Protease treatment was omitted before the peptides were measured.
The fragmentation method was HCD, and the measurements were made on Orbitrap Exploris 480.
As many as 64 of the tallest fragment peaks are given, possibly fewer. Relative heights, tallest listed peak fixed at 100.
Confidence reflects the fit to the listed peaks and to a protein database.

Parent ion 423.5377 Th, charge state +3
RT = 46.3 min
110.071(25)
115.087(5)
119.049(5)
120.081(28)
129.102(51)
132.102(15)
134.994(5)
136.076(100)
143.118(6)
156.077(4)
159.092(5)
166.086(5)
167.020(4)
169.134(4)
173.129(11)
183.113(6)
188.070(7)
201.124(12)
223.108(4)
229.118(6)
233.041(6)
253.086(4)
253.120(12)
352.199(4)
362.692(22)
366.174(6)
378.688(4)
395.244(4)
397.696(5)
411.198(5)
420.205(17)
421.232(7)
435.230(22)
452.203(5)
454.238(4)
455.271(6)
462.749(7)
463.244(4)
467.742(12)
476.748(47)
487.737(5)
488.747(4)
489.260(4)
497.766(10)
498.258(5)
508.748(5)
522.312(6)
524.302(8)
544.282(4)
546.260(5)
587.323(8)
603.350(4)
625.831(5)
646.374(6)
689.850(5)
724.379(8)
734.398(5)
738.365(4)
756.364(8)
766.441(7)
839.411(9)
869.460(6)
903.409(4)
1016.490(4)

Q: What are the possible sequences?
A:
  LDHKFDLM(+15.99)YA - 0.99

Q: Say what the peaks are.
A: 253.120 (y2); 229.118 (b2); 366.174 (b3); 756.364 (b6); 378.688 (b6^2); 869.460 (b7); 435.230 (b7^2); 1016.490 (b8); 508.748 (b8^2); 738.365 (b6-18); 201.124 (a2); 110.071 (imm. H); 120.081 (imm. F); 136.076 (imm. Y)

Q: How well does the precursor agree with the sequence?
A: The calculated m/z comes out at 423.5375, for an error of +0.4 ppm.

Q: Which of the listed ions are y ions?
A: y2.